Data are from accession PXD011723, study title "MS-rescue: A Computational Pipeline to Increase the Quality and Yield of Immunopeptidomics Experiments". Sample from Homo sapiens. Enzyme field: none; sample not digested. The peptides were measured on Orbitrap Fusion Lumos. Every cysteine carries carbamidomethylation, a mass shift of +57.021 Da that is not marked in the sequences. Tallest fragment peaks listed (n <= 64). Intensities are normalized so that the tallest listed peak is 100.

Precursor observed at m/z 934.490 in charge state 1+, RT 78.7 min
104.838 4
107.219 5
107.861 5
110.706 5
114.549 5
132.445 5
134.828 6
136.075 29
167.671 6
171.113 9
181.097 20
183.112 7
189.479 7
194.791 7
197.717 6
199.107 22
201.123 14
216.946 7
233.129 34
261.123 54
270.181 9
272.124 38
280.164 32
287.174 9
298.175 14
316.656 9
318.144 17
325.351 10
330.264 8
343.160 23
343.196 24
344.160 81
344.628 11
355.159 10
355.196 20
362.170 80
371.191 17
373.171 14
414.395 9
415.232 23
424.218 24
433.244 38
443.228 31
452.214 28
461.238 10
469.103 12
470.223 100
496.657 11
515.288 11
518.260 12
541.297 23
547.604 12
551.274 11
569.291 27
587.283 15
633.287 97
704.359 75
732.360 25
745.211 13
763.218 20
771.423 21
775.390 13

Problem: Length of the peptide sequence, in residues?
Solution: Residues: 9.

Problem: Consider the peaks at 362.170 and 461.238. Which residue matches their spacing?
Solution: gap=99.068; residue=valine (V); residue mass=99.068

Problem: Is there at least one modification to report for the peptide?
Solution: No, none to report.

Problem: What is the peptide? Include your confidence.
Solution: YPTVGDVAL (confidence 0.98)

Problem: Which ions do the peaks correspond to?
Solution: 771.423 = y8; 261.123 = b2; 362.170 = b3; 461.238 = b4; 518.260 = b5; 633.287 = b6; 732.360 = b7; 443.228 = b4-H2O; 233.129 = a2; 433.244 = a4; 704.359 = a7; 272.124 = internal-VGD; 280.164 = internal-PTV-H2O; 298.175 = internal-PTV; 343.160 = internal-GDVA; 355.196 = internal-PTVG; 371.191 = internal-VGDV; 373.171 = internal-TVGD; 470.223 = internal-PTVGD; 569.291 = internal-PTVGDV; 136.075 = Y immonium

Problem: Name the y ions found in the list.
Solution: y8.

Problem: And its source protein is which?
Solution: GPI-anchor transamidase component PIGU (PIGU, Q9H490), residues 329 to 337.